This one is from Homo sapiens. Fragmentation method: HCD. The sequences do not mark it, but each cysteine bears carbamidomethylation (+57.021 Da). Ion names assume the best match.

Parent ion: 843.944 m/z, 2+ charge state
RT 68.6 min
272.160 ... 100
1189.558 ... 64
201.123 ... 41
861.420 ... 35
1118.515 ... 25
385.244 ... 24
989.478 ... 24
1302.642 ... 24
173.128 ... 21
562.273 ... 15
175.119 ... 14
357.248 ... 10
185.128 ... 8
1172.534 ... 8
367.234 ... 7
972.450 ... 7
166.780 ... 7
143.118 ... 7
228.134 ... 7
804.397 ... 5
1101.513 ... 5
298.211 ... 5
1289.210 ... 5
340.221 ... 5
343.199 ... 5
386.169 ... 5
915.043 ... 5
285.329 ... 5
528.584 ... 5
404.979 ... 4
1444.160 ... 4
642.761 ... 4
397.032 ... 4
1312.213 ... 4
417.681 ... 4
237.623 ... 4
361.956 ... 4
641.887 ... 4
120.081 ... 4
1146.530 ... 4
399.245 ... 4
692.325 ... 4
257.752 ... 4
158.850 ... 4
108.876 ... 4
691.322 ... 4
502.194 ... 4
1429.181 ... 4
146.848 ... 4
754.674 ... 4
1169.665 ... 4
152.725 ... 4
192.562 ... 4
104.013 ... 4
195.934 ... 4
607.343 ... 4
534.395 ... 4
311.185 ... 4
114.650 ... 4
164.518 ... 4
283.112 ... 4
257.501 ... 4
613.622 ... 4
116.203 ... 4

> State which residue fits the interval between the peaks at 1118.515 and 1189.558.
The observed gap, 71.043, agrees with the residue mass of alanine (A), 71.037.

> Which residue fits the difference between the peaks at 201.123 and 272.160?
Observed 71.037, residue mass 71.037, matched to alanine (A).

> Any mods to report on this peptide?
None to report.

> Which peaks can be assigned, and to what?
175.119: y1; 562.273: y4; 691.322: y5; 804.397: y6; 861.420: y7; 989.478: y8; 1118.515: y9; 1189.558: y10; 1302.642: y11; 201.123: b2; 272.160: b3; 385.244: b4; 972.450: y8-NH3; 1172.534: y10-NH3; 367.234: b4-H2O; 173.128: a2; 357.248: a4; 185.128: LA internal; 298.211: LAL internal; 386.169: AEQG internal

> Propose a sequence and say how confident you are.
{"SLALIAEQGLENSWR": "99%"}

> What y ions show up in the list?
y1, y4, y5, y6, y7, y8, y9, y10 and y11.